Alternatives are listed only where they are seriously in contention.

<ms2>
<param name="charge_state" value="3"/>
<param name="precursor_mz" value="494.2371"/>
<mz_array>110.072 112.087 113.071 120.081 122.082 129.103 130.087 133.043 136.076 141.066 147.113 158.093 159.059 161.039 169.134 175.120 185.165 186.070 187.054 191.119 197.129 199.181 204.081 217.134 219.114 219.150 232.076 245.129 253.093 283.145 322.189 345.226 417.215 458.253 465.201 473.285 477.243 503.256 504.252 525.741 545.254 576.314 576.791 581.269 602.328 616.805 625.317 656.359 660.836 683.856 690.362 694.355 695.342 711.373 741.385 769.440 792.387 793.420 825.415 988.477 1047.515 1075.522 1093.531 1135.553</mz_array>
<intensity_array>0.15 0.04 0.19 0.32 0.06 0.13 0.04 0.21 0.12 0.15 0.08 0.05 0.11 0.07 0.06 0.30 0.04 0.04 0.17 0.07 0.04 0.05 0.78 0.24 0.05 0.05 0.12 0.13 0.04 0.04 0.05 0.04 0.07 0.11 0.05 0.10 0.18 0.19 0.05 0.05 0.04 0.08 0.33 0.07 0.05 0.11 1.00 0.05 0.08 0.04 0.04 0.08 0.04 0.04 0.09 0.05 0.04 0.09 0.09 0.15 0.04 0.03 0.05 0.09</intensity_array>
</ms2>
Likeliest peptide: C(+57.02)APFYNNRPWR, secure
Mass error: +4.4 ppm | Matched intensity: 61% | Backbone bonds with an ion: 6 of 10 | From protein: Laminin subunit beta-3 (LAMB3, Q13751) | Observed mass: 1479.689 Da
Ion assignments: 112.087 = imm(R-17), 120.081 = imm(F), 133.043 = a_1, 136.076 = imm(Y), 158.093 = y_1-17, 175.120 = y_1, 204.081 = a_2, 217.134 = int. PF-28, 232.076 = b_2, 245.129 = int. PF, 417.215 = y_9^3, 458.253 = y_3, 503.256 = y_7^2, 576.791 = y_8^2, 616.805 = y_9-17^2, 625.317 = y_9^2, 660.836 = y_10^2, 711.373 = y_5-17, 792.387 = int. PFYNNR, 825.415 = y_6-17, 988.477 = y_7-17, 1135.553 = y_8-17

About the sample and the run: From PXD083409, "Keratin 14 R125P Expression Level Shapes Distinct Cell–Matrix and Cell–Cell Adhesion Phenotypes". The sample analysed here came from Homo sapiens. The sample: material: integrin adhesion complexes from keratinocytes; time: 72 h culture; extract: DTBP-crosslinked integrin adhesion complex isolation, in-gel trypsin digestion. Peptides were produced with trypsin as the protease. The instrument in this experiment was Q Exactive HF.